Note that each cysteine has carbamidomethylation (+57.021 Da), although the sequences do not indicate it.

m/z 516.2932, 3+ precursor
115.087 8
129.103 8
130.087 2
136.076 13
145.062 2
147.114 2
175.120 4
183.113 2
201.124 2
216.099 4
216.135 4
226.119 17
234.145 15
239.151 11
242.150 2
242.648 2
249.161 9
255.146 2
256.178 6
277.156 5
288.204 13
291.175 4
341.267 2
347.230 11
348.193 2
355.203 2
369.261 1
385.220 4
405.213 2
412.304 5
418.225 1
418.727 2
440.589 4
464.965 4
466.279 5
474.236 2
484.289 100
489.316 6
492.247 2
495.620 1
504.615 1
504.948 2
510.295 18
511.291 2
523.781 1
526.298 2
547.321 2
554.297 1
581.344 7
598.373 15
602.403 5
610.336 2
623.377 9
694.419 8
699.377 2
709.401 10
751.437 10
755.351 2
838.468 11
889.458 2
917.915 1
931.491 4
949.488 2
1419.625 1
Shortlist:
* VRLDPQSGALYISK: 0.99
Mods: none
Monoisotopic mass: 1545.8515 Da
Precursor mass error: +4.1 ppm
Intensity explained: 77%
Bond coverage: 12 of 13
From protein: CD48 antigen (CD48, P09326)
Marked peaks:
147.114 y1
234.145 y2
347.230 y3
510.295 y4
623.377 y5
694.419 y6
751.437 y7
838.468 y8
256.178 b2
369.261 b3
484.289 b4
242.648 b4 2+
581.344 b5
291.175 b5 2+
709.401 b6
355.203 b6 2+
129.103 y1-H2O
130.087 y1-NH3
216.135 y2-H2O
523.781 y10-NH3 2+
239.151 b2-NH3
466.279 b4-H2O
418.225 b8-H2O 2+
341.267 a3
145.062 internal-SG
183.113 internal-IS-H2O
201.124 internal-IS
216.099 internal-QS
226.119 internal-PQ
242.150 internal-GAL
249.161 internal-LY-CO
277.156 internal-LY
348.193 internal-ALY
385.220 internal-RLD
405.213 internal-GALY
554.297 internal-PQSGAL
136.076 immonium Y
418.727 b8-H2O 2+ M+1

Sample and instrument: The sample material stems from Homo sapiens. Proteins were subjected to digestion with trypsin. Fragmentation: HCD.